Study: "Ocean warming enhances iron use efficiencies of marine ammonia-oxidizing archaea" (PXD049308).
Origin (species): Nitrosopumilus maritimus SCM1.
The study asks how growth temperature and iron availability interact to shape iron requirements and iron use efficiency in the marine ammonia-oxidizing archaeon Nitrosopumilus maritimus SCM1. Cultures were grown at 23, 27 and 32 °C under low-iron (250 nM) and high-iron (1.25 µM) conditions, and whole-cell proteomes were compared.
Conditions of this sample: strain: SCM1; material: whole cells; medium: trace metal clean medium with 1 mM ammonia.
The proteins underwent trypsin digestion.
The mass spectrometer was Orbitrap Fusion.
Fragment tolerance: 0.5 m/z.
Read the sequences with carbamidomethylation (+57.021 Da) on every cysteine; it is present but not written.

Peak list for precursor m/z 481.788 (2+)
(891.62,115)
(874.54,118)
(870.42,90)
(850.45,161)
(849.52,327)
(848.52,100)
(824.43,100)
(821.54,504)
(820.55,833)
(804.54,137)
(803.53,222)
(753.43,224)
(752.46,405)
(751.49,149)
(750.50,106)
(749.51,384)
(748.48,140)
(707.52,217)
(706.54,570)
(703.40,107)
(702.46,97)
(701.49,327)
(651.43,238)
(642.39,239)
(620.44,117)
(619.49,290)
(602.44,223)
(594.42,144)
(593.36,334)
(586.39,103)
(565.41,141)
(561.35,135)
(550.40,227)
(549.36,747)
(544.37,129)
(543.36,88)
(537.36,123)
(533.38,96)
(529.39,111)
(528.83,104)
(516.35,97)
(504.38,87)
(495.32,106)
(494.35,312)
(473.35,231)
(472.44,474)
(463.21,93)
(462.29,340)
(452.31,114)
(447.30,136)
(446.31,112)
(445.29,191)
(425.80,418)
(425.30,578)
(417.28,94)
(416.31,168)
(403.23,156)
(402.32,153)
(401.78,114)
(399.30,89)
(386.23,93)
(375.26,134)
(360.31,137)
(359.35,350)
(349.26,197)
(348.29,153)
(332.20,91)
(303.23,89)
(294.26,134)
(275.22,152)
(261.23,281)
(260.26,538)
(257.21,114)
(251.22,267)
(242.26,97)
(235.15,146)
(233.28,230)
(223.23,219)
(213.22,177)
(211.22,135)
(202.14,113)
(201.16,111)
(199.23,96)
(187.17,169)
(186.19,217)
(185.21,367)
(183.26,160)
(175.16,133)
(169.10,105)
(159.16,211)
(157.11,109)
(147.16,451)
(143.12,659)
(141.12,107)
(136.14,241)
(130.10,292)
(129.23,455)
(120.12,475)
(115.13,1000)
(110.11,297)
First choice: AANSFLVLK
P(correct): 0.99
Bonds covered: 8 of 8
Protein: Rhodanese domain protein (Nmar_1697, A9A2R6)
Protein's organism: Nitrosopumilus maritimus
Neutral mass: 961.561 Da
Order taken from the database: none
Peaks accounted for: 115.13 a2, 120.12 immonium F, 129.23 y1-H2O, 143.12 b2, 147.16 y1, 242.26 y2-H2O, 257.21 b3, 260.26 y2, 359.35 y3, 472.44 y4, 586.39 b6-H2O, 602.44 y5-NH3, 619.49 y5, 620.44 y5 M+1, 703.40 b7, 706.54 y6, 707.52 y6 M+1, 803.53 y7-NH3, 804.54 y7-NH3 M+1, 820.55 y7, 821.54 y7 M+1, 874.54 y8-NH3, 891.62 y8